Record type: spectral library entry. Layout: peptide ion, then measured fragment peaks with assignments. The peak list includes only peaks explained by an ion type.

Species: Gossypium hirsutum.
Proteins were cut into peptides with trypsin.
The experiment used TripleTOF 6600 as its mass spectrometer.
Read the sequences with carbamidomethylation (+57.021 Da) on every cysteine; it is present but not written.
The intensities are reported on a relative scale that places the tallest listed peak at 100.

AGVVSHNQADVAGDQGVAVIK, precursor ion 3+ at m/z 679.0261
228.135 9 b_3
244.093 7 internal-AGD
260.201 15 y_2
327.204 10 b_4
359.272 9 y_3
539.773 19 b_11++
586.390 8 y_6
714.447 11 y_7
829.477 27 y_8
864.436 8 b_9
886.501 100 y_9
957.545 46 y_10
979.454 79 b_10
1056.607 9 y_11
1078.526 20 b_11
1149.573 12 b_12
1171.629 14 y_12
1242.691 8 y_13
1488.690 20 b_16-H2O
1489.659 12 b_16-NH3
Match confidence: 99%